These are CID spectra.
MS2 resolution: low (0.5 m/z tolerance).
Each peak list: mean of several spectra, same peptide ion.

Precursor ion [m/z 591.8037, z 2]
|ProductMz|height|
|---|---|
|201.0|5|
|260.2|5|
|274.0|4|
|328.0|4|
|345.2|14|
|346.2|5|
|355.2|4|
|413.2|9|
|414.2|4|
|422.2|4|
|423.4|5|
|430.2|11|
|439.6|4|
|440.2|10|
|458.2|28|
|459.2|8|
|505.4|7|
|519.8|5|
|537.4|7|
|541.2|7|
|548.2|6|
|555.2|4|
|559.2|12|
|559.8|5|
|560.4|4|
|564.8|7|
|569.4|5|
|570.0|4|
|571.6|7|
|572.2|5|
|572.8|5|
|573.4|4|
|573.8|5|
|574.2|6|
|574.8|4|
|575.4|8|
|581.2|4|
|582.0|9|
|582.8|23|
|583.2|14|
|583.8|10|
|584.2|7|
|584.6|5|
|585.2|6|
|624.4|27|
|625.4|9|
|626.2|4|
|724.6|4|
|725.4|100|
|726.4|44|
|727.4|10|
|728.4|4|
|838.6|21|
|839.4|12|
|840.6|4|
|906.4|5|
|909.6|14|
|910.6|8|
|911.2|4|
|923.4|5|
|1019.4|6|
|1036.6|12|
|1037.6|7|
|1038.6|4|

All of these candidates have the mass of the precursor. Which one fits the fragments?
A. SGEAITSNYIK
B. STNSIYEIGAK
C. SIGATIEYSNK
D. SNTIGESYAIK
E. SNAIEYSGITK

SGEAITSNYIK, option A.

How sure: very strong, 99%
Fragment assignments:
y2 260.2
b4 345.2
y3 423.4
b5-18 440.2
b5 458.2
b5+i 459.2
y9(2+) 519.8
y4 537.4
b6 559.2
prec-18(2+) 582.8
y5 624.4
y5+i 625.4
y6 725.4
y6+i 726.4
y7 838.6
y7+i 839.4
b9-17 906.4
y8 909.6
y8+i 910.6
b9 923.4
b10 1036.6
b10+i 1037.6